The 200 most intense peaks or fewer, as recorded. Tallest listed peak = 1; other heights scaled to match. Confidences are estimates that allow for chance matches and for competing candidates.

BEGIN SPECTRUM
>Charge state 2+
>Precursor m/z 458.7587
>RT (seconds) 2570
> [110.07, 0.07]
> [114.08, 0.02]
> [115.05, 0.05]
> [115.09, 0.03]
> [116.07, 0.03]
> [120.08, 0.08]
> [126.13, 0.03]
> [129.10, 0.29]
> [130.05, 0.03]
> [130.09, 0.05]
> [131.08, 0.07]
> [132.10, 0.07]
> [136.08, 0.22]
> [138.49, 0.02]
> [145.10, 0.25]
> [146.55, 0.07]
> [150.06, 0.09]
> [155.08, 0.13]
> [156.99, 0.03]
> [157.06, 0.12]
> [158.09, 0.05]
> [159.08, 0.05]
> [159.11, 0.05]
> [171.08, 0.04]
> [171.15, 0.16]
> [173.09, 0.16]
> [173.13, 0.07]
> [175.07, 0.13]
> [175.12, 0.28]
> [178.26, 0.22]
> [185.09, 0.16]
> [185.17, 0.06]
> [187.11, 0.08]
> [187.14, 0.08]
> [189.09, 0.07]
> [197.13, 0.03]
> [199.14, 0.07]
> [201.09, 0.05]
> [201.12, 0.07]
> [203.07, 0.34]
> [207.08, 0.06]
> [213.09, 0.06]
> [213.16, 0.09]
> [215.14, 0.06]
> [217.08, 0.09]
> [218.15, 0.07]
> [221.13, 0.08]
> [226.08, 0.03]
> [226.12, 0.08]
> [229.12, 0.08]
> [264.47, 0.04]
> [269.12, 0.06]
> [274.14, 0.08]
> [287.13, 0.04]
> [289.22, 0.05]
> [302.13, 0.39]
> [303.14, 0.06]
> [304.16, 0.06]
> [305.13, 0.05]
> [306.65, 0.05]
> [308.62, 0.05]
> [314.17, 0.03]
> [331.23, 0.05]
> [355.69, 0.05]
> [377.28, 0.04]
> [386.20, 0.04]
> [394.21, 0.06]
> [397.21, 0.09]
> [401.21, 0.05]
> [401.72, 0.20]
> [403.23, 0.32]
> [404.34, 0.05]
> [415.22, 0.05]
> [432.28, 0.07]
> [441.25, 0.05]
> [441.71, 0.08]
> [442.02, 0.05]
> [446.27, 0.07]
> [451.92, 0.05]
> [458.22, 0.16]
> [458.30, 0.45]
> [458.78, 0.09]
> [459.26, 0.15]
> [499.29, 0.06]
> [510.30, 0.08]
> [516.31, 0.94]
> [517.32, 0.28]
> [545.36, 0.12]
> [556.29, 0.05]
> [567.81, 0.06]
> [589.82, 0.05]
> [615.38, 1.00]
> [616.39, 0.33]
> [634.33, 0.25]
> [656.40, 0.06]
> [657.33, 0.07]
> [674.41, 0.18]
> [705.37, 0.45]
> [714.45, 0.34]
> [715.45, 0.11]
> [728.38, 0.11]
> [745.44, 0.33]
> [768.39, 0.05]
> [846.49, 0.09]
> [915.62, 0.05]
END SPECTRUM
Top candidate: SDVVIVER
Chance of being right: 0.99
Other contenders: nothing close
Molecular formula: C39H69N11O14 | Monoisotopic mass: 915.5025 Da | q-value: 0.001 | Precursor neutral mass: 915.503 Da | Order taken from the database: S1-D2
Marked peaks: 615.38 [y5]; 516.31 [y4]; 302.13 [b3]; 203.07 [b2]; 714.45 [y6]; 616.39 [y5 isotope]; 403.23 [y3]; 175.12 [y1]; 517.32 [y4 isotope]; 175.07 [a2]; 715.45 [y6 isotope]; 274.14 [a3]; 499.29 [y4-NH3]; 303.14 [b3 isotope]; 304.16 [y2]; 158.09 [y1-NH3]; 401.21 [b4]; 287.13 [y2-NH3]; 386.20 [y3-NH3]

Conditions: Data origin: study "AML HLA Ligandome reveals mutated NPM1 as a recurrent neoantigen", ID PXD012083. The specimen is from Homo sapiens. No protease was used to prepare these peptides. Frag. method: HCD.